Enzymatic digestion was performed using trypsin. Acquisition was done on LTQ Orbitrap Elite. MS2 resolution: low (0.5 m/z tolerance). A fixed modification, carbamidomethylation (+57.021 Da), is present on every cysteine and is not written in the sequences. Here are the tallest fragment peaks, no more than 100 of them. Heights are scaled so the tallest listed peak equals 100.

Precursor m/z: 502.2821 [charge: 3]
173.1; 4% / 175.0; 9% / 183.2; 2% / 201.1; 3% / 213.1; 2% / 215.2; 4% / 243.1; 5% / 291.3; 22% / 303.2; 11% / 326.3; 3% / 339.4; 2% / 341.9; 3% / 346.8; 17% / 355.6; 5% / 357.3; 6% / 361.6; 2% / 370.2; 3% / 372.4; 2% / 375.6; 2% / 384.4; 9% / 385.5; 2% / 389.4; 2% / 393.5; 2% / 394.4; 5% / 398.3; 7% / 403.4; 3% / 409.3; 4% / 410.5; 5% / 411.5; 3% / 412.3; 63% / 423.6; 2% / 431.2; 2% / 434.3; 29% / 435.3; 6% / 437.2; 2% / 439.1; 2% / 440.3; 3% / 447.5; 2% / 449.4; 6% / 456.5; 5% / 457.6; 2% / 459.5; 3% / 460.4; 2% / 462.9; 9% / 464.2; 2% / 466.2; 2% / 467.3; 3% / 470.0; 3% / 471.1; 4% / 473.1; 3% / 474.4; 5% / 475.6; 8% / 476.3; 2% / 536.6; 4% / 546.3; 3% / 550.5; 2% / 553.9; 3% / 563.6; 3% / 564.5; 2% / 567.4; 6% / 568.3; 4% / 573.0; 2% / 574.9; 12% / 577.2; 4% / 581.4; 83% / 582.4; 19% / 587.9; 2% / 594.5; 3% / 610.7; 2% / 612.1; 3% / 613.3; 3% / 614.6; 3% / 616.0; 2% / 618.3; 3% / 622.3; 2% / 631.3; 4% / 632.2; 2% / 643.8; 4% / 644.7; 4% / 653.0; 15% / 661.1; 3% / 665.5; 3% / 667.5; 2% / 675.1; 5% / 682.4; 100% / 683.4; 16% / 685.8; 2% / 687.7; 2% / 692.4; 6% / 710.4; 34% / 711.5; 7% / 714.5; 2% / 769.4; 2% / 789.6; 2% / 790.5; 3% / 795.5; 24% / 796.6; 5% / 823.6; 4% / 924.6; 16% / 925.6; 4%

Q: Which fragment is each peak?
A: 175.0 -> y(1) | 201.1 -> b(2) | 291.3 -> y(4)^2 | 303.2 -> y(2) | 357.3 -> b(3) | 412.3 -> y(6)^2 | 434.3 -> y(3) | 435.3 -> y(3) isotope | 462.9 -> b(8)^2 | 567.4 -> b(5) | 574.9 -> y(9)^2 | 581.4 -> y(4) | 582.4 -> y(4) isotope | 653.0 -> y(10)^2 | 682.4 -> b(6) | 683.4 -> b(6) isotope | 692.4 -> y(5)-H2O | 710.4 -> y(5) | 711.5 -> y(5) isotope | 795.5 -> b(7) | 796.6 -> b(7) isotope | 924.6 -> b(8) | 925.6 -> b(8) isotope

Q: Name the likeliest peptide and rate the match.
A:
  SLRPLDIEFMKR - 99%

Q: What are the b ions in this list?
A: b2, b3, b5, b6, b7 and b8.

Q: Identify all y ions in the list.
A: y1, y2, y3, y4, y5, y6, y9 and y10.

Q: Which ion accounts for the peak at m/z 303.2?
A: Assignment for m/z 303.2: y(2), i.e. the last 2 residues (KR), charge 1+.

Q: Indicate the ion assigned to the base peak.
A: m/z 682.4: b(6), the first 6 residues (SLRPLD), charge 1+.